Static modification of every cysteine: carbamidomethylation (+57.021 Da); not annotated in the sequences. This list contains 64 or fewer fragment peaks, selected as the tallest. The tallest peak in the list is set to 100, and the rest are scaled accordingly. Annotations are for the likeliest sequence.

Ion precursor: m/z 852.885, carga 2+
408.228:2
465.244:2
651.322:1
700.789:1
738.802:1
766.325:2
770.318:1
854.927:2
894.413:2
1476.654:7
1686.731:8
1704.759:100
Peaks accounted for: 408.23 = y3, 465.24 = y4, 651.32 = y5, 894.41 = y7, 1476.65 = y12, 1704.76 = prec
Proposed peptide: LDNTETHDQWGNFK 0.90
Chemical formula: C74H105N21O26
Monoisotopic mass: 1703.7540 Da
Intensity explained: 88%
Cleavages seen: 5 of 13
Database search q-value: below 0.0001
Protein match: Restriction of telomere capping protein 5 (RTC5, Q12108)
Precursor neutral mass: 1703.755 Da
Residues whose order the peaks leave open: L1-D2, N3-H7, D8-Q9, N12-K14

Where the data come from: The sample comes from Saccharomyces cerevisiae. The sample: strain: BY4741; material: isolated vacuoles; genotype: wild type; time: stationary phase. Protein digestion was performed with trypsin. Instrument of acquisition: timsTOF Pro.